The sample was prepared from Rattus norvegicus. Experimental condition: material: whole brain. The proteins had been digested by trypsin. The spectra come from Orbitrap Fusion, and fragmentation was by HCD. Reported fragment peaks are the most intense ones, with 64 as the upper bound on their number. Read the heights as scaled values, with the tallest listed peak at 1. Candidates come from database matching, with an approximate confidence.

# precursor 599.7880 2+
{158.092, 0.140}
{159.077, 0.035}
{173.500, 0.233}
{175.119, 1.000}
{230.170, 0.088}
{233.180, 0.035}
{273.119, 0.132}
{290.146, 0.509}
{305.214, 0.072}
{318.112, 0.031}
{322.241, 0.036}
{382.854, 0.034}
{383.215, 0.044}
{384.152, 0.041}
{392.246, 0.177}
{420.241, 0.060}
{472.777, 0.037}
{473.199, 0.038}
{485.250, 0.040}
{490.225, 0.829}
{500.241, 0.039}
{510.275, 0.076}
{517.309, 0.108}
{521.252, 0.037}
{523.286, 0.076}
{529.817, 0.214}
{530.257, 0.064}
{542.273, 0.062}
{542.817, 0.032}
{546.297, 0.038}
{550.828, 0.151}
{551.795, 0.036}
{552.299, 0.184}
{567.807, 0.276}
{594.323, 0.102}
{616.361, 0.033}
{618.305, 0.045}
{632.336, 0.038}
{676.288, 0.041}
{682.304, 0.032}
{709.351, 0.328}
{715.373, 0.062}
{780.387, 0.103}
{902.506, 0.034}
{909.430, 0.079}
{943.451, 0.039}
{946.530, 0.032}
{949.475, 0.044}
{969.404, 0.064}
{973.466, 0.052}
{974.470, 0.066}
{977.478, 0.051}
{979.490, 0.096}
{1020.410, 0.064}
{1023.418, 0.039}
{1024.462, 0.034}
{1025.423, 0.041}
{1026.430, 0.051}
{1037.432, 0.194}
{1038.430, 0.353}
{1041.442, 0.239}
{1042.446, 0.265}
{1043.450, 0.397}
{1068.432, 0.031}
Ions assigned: {"175.119": "y1 +R", "290.146": "y2 +D", "490.225": "y4 +AE", "676.288": "y6 +AD", "392.246": "b1 +(tmtpro)-S", "523.286": "b2 +M", "594.323": "b3 +A", "709.351": "b4 +D", "780.387": "b5 +A", "909.430": "b6 +E", "1024.462": "b7 +D", "158.092": "y1-NH3", "273.119": "y2-NH3", "473.199": "y4-NH3", "318.112": "int MAD", "305.214": "tag ion"}
ID: (tmtpro)-SMADAEDR (firm, 99%)
Mods: a TMTpro tag on the N-terminus
Formula: C41[13C]7H80N12[15N]2O19S
Error: -0.5 ppm
Intensity explained: 46%
Bonds covered: 7 of 7
Protein: Mitochondrial poly(A) polymerase (Mtpap, D3ZPN5)
Residues: 425-432
Organism: Rattus norvegicus
Observed mass: 1197.561 Da
Residues whose order the peaks leave open: none